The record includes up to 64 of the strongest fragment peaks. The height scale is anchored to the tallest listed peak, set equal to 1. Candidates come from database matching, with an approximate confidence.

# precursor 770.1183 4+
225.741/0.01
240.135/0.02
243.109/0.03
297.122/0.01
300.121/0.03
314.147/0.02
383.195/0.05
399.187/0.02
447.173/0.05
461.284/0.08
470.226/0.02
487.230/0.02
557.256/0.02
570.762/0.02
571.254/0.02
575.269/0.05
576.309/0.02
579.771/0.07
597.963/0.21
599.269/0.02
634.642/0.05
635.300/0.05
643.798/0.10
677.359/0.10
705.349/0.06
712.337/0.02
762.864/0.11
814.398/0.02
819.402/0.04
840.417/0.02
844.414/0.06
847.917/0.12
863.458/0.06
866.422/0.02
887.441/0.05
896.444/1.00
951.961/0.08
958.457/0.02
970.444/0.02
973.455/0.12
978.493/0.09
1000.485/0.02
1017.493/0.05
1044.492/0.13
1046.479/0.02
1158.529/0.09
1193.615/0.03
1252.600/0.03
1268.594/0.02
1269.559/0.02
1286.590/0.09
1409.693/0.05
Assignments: 896.44 is y17 2+, 597.96 is y17 3+, 1044.49 is b10, 847.92 is y16 2+, 973.46 is b9, 762.86 is y14 2+, 643.80 is b12 2+, 677.36 is y6, 1158.53 is b11, 1286.59 is b12, 978.49 is y9, 951.96 is y18-NH3 2+, 461.28 is y4, 579.77 is b11 2+, 705.35 is y13 2+, 863.46 is y8, 844.41 is b8, 1017.49 is y19 2+, 447.17 is b4, 887.44 is y17-H2O 2+, 575.27 is b5, 1409.69 is y13, 383.20 is int PGLD, 819.40 is y15 2+, 300.12 is b3-H2O, 243.11 is int NQ, 1193.62 is y11, 470.23 is int PTAEA, 1269.56 is b12-NH3, 571.25 is b11-NH3 2+, 487.23 is b9 2+, 1268.59 is b12-H2O, 576.31 is y5, 570.76 is b11-H2O 2+, 599.27 is int PGLDSE, 314.15 is int ANQ, 557.26 is b5-H2O, 399.19 is int PTAE
Best hit: TSEEKPTAEANQPGLDSESKDSVTDSAKR
Assignment confidence: 0.99
Modified residues: none; Explained intensity: 91%; Precursor neutral mass: 3076.444 Da; Order not shown by the fragments: T1-E4, P6-A8, S17-E18, S19-K20, S22-V23, S26-R29

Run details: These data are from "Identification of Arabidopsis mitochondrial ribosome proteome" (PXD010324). Species of origin: Arabidopsis thaliana. Sample conditions: material: purified mitochondria from flowers; dose: 100 mM KCl. The enzyme used for digestion was trypsin. The data come from Q Exactive.